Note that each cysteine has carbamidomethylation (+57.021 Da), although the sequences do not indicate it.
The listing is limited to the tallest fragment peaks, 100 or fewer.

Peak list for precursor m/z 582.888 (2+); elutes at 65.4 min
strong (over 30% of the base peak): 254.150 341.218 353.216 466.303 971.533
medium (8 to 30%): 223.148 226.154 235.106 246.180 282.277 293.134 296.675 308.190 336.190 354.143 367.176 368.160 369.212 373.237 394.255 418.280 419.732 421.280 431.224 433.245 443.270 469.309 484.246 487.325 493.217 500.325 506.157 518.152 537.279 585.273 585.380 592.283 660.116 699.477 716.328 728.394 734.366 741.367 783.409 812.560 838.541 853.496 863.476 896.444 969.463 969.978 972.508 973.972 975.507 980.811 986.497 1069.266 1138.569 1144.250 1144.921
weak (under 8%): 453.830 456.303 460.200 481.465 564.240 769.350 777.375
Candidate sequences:
1. (+26.02)-LNVILVQIVK | 0.90
Modifications: an acetaldehyde adduct on the N-terminus; Bond coverage: 5 of 9; Source protein: Protein EXPORTIN 1A (XPO1, Q9SMV6); Residues: 121-130; Residues whose order the peaks leave open: L1-N2, L5-V6, Q7-I8, V9-K10
Fragment assignments:
a2: 226.154
y2: 246.180
b2: 254.150
b3-NH3: 336.190
int. LVQ: 341.218
b3: 353.216
b4: 466.303
y4: 487.325
y6: 699.477
y7: 812.560

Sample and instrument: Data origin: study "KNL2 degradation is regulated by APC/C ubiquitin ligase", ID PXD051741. Sample source (organism): Arabidopsis thaliana. Conditions of this sample: extract: IgG bead affinity purification, in-gel tryptic digest. Peptides were generated by digestion with trypsin. Note that the instrument was maXis.